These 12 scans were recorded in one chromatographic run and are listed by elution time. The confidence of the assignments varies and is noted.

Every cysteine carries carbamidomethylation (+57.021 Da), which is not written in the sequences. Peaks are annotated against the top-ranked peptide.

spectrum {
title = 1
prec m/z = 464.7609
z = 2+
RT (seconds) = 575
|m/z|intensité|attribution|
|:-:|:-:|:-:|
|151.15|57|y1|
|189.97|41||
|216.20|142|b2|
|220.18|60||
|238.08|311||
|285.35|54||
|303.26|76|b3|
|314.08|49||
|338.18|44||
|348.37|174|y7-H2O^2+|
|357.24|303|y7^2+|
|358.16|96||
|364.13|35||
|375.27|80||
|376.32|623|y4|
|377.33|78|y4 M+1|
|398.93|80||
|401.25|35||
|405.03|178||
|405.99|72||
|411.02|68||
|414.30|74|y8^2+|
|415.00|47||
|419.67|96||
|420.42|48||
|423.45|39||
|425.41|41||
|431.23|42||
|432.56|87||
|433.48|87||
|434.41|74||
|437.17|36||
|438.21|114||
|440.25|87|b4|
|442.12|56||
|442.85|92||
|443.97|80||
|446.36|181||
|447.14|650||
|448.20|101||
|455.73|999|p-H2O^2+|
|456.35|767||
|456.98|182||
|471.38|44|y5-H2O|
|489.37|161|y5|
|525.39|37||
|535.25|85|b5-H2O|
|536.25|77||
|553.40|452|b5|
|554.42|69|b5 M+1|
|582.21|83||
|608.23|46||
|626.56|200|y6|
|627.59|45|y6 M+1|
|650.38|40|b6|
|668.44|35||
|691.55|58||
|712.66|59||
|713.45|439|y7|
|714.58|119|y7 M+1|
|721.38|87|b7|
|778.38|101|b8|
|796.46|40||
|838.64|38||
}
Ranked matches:
#1 TNSHLPAGK(+4) (prob. 99%)
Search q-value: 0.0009
From protein: Fatty acid synthase subunit beta (FAS1, P07149)

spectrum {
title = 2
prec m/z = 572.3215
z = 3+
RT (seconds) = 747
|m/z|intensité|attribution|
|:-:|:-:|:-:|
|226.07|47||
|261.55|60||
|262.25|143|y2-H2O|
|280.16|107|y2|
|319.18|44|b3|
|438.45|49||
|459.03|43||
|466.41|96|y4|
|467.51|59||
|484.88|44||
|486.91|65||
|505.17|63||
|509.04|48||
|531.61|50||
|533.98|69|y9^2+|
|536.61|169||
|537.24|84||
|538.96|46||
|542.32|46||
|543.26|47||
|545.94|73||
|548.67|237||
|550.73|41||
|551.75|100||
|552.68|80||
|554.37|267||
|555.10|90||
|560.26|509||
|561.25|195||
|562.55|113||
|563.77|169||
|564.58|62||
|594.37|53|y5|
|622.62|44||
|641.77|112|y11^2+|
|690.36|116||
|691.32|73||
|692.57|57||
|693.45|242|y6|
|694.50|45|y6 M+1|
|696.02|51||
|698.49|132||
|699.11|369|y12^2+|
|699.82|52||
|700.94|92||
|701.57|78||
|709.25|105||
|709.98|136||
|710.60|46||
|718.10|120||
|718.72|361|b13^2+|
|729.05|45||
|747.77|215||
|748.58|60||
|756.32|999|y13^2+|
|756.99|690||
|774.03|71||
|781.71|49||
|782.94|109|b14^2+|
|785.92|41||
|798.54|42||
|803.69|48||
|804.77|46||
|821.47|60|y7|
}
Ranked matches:
#1 AK(+4)DNSEK(+4)LQVQGEEK(+4) (prob. 90%)
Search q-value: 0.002
From protein: Delta(24(24(1)))-sterol reductase ERG4 (ERG4, P25340)

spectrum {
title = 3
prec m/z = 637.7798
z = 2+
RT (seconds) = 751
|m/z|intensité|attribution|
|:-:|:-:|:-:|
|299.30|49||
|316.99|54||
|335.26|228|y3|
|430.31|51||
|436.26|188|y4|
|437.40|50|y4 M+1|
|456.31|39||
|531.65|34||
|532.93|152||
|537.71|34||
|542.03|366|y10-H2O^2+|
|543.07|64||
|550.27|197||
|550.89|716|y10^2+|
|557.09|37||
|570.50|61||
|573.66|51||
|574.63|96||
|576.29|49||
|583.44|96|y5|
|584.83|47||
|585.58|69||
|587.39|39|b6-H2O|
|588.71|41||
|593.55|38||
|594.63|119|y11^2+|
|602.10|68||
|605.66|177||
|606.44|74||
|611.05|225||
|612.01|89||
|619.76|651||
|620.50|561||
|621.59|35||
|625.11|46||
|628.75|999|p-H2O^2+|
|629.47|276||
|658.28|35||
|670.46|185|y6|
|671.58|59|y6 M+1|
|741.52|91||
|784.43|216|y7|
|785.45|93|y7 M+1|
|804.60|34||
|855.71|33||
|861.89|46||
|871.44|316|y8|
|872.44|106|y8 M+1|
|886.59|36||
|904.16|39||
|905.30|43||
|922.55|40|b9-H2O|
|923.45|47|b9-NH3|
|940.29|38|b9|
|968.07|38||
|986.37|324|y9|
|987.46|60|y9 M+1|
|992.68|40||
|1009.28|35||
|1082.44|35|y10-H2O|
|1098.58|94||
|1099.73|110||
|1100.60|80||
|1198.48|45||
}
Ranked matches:
#1 SSNN(deam)SNSFTSTK (prob. 75%)
#2 SSNNSN(deam)SFTSTK (prob. 15%)
#3 SSN(deam)NSNSFTSTK (prob. 5%)
The fragments leave the site open.
From protein: RNA polymerase II degradation factor 1 (DEF1, P35732)

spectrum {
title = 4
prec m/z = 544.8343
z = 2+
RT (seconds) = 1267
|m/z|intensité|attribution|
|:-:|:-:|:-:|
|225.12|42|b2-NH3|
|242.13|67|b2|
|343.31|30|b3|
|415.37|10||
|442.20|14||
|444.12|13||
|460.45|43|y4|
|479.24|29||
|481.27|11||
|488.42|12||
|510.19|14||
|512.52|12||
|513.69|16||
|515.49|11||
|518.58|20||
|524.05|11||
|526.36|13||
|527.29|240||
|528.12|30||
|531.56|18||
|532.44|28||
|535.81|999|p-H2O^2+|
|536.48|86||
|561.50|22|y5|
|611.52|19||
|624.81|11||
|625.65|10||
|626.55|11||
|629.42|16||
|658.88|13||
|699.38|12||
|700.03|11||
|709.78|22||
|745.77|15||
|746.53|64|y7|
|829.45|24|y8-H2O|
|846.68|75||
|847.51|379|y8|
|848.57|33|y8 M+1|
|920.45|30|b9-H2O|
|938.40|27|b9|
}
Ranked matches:
#1 LQTGQTPIVK(+4) (prob. 99%)
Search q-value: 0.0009
From protein: DNA-directed RNA polymerase I subunit RPA135 (RPA135, P22138)

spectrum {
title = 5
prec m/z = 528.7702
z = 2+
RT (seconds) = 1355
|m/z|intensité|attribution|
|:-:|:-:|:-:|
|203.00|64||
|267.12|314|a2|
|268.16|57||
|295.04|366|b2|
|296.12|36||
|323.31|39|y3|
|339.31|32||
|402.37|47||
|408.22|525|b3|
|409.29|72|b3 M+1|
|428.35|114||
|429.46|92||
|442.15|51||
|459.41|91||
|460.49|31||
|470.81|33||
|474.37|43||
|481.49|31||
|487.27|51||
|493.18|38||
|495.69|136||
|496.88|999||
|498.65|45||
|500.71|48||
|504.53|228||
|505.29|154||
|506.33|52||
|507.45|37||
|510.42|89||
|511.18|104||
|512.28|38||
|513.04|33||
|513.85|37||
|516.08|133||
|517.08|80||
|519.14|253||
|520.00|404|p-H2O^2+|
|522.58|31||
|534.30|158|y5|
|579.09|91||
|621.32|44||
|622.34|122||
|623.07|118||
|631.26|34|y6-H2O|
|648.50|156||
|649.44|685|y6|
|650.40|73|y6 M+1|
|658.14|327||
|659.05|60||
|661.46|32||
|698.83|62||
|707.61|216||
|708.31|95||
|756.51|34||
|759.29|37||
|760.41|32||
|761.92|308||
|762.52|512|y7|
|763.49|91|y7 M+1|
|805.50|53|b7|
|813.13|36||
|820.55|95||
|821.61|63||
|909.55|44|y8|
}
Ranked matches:
#1 M(ox)FIDPNATK(+4) (prob. 99%)
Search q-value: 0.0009
From protein: Eisosome protein 1 (EIS1, Q05050)

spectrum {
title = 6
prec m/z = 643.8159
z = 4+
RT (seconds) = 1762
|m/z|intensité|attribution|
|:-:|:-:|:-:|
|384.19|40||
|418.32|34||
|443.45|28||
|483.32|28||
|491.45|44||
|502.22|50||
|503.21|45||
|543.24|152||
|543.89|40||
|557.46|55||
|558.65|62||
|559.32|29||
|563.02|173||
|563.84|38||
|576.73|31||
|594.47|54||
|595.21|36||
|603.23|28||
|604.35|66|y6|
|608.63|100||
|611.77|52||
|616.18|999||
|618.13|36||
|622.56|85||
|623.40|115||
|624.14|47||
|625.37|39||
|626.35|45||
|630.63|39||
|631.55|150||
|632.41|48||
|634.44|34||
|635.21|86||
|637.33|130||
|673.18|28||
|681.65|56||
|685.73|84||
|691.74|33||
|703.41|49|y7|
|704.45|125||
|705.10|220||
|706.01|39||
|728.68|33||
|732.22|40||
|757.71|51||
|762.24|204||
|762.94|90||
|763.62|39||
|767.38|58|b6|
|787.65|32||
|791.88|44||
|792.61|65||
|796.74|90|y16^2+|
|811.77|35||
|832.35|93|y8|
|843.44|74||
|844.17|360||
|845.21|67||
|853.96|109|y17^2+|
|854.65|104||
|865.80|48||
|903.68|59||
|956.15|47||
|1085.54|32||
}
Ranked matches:
#1 (ac)-SNKEEHVDETSASGVKEVSSIAAR (prob. 80%)

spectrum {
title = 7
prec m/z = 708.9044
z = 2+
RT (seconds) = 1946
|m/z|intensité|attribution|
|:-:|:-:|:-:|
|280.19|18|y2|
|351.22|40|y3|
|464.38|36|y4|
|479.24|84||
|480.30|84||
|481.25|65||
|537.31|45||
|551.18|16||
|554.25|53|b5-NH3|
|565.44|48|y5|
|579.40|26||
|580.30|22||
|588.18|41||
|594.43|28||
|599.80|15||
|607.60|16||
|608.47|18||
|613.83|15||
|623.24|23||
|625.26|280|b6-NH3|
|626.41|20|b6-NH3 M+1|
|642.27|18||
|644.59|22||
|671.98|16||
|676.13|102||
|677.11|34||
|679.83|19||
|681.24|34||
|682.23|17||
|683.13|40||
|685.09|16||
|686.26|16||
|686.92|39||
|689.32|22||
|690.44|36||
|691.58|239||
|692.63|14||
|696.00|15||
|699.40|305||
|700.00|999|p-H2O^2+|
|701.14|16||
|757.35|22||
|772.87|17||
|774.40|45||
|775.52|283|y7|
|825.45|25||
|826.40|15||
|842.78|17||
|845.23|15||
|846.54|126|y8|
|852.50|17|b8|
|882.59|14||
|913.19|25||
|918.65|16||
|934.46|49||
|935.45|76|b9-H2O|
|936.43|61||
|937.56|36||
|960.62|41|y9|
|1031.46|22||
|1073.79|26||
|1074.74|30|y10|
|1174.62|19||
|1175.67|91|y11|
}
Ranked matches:
#1 QITNNAPLTLAEK(+4) (prob. 99%)
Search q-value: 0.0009
From protein: Homocitrate dehydratase, mitochondrial (ACO2, P39533)

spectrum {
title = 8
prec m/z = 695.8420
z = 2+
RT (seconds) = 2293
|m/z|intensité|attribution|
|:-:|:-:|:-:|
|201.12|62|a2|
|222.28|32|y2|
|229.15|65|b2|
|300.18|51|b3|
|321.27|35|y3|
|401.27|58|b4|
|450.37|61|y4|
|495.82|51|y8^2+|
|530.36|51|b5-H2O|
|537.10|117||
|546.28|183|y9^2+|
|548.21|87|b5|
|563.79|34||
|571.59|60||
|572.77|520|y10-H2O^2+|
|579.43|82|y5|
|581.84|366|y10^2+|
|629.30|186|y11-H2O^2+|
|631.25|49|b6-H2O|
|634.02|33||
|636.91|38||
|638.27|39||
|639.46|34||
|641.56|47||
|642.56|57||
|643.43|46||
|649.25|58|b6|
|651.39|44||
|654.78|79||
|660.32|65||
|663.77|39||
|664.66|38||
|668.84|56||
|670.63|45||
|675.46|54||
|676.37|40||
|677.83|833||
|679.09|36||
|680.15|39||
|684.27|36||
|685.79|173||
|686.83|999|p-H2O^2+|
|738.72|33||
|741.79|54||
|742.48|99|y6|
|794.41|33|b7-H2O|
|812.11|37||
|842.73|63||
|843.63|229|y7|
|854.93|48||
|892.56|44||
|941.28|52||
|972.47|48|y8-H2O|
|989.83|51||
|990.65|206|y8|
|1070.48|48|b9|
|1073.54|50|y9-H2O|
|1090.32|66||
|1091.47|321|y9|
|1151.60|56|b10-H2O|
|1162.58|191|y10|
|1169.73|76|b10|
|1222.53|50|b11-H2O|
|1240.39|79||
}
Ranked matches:
#1 DLATM(ox)TYEEVAK(+4) (prob. 99%)
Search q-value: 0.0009
From protein: Fatty acid synthase subunit beta (FAS1, P07149)

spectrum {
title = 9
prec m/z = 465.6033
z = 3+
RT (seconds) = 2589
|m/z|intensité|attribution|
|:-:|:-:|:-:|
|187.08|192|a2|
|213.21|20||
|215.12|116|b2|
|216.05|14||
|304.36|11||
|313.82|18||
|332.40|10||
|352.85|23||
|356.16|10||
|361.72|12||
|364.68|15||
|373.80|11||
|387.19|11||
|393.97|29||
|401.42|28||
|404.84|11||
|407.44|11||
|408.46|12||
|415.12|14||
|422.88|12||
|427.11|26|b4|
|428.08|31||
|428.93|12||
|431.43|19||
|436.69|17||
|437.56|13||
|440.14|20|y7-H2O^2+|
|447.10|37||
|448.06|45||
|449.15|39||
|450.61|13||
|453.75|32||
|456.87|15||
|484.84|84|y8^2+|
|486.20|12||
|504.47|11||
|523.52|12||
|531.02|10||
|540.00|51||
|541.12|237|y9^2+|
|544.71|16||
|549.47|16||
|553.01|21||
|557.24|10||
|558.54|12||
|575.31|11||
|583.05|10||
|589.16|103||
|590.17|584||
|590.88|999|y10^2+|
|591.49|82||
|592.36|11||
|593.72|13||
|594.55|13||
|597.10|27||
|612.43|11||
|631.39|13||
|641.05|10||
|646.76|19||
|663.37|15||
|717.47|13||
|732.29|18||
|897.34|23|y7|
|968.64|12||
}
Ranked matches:
#1 TLVIAPYFTTHK(+4) (prob. 35%)

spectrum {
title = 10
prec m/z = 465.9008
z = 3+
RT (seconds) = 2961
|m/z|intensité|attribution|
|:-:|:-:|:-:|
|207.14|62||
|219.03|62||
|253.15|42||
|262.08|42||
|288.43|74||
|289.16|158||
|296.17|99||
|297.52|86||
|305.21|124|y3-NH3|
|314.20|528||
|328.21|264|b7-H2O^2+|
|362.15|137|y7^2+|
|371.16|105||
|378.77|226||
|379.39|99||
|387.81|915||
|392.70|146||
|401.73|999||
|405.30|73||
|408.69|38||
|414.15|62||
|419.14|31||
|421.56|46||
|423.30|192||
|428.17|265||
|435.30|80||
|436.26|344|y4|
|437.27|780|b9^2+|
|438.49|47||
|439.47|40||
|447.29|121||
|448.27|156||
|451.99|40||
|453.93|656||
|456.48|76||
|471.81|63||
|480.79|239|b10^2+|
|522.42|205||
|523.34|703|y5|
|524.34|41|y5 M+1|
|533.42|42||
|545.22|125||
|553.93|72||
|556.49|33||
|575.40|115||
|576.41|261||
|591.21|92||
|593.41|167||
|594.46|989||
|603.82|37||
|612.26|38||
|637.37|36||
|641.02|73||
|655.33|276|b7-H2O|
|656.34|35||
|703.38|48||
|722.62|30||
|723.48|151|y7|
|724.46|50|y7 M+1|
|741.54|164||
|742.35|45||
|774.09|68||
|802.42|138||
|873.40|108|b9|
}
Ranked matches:
#1 NAESSIALSSNNGK(+4) (prob. 90%)
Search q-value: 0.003
From protein: BNI1-related protein 1 (BNR1, P40450)

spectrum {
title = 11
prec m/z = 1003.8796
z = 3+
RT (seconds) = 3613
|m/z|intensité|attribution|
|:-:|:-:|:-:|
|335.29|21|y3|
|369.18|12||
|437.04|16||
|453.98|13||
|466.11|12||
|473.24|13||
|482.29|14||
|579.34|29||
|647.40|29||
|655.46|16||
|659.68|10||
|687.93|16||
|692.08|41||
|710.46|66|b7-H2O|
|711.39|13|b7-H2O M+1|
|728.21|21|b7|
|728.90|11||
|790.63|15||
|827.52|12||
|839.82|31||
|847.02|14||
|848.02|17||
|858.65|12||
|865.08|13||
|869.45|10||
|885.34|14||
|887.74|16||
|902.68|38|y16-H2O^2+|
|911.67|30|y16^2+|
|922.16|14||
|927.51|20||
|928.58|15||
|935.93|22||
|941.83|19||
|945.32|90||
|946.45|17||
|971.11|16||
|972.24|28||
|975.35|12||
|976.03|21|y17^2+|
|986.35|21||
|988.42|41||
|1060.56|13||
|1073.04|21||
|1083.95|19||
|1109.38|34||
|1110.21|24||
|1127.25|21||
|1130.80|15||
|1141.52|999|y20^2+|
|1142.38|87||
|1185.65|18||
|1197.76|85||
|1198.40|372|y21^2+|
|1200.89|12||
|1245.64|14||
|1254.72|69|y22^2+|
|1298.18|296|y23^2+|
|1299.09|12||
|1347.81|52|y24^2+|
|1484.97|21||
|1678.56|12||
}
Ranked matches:
#1 LDSVSILPSFETPILAQM(ox)EK(+4)VNELSPK(+4) (prob. 85%)
#2 LDSVSILPSFETP(ox)ILAQMEK(+4)VNELSPK(+4) (prob. 5%)
The fragments leave the site open.
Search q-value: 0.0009
From protein: Urea amidolyase (DUR1,2, P32528)

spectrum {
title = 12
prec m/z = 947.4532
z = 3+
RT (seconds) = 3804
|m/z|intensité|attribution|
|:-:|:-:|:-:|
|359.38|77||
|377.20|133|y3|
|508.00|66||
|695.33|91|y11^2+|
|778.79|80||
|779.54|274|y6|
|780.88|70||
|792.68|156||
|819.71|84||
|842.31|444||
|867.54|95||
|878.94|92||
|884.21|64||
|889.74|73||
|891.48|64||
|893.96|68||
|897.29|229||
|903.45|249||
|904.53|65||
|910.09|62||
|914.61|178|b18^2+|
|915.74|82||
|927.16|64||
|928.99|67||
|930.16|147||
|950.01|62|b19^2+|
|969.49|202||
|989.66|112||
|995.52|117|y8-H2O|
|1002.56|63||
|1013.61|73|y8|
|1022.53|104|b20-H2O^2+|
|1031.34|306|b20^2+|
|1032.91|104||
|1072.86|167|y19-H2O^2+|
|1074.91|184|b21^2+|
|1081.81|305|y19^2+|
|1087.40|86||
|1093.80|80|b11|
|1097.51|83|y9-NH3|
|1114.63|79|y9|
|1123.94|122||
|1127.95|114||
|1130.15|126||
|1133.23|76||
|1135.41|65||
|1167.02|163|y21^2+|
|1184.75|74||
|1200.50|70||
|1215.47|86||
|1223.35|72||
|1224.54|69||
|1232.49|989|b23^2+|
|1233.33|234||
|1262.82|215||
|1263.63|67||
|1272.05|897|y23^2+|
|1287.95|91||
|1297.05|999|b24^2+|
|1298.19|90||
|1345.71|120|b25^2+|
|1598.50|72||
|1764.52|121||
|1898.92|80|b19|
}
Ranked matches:
#1 ALIPLGLGDDQDADGFQTAYSEWEPK(+4) (prob. 99%)
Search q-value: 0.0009
From protein: Sulfite reductase [NADPH] subunit beta (MET5, P47169)

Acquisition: Origin (species): Saccharomyces cerevisiae. Sample conditions: material: whole cells; medium: SD medium pH 4.0 with arginine and lysine; time: 1 h; extract: SDS-PAGE gel slice, trypsin digest; silac mix: light untreated control and heavy 1 mM NaNO2. Digestion protease: trypsin. Spectra were recorded on LTQ Orbitrap using CID fragmentation. Fragment tolerance: 0.5 m/z.